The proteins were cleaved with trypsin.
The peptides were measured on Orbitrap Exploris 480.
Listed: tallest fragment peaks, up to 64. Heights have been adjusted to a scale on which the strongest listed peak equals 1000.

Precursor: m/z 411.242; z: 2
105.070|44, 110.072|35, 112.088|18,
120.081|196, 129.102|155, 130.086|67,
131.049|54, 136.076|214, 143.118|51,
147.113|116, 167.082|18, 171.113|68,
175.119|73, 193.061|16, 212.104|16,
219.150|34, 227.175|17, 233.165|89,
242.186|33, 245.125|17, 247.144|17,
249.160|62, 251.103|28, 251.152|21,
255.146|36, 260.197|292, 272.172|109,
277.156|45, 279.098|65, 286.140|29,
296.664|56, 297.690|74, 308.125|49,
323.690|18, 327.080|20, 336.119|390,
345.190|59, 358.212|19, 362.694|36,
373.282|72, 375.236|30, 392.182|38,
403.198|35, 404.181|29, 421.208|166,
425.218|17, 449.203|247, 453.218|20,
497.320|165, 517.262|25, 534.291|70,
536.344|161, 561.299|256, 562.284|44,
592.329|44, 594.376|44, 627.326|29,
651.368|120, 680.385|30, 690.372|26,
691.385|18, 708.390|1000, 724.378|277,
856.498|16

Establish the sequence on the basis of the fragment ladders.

Taking the precursor at m/z 411.242 with its charge of 2+, we get a neutral mass of 820.469 Da.

Beginning at water plus a proton (19.018), read the y ions from the C-terminus:
y1 147.113: +128.095 = K
y2 260.197: +113.084 = L/I
y3 373.282: +113.085 = L/I
y4 536.344: +163.062 = Y
y5 651.368: +115.024 = D
y6 708.390: +57.022 = G
Delta mass, final y ion to intact peptide (MH+): 113.09 = L/I

Reading the b ions from the N-terminus, with a proton (1.007) as the start:
b2 171.113: +170.106 = maybe A + V, or G + L/I; order not shown
b3 286.140: +115.027 = D
b4 449.203: +163.063 = Y
b5 562.284: +113.081 = L/I
Beyond the last b ion, up to the whole peptide (MH+, less water): 241.18 = maybe K + L/I; order not shown

For the matched peptide, IGDYILK, the calculated mass is 820.469 Da. The ladders do not distinguish L from I.

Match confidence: confident
Fragment matches: 129.102 is y1-H2O; 130.086 is y1-NH3; 136.076 is imm Y; 143.118 is a2; 147.113 is y1; 171.113 is b2; 227.175 is IL internal; 242.186 is y2-H2O; 249.160 is YI-CO internal; 251.103 is DY-CO internal; 260.197 is y2; 277.156 is YI internal; 279.098 is DY internal; 286.140 is b3; 336.119 is GDY internal; 373.282 is y3; 392.182 is DYI internal; 421.208 is a4; 449.203 is b4; 534.291 is a5; 536.344 is y4; 562.284 is b5; 651.368 is y5; 708.390 is y6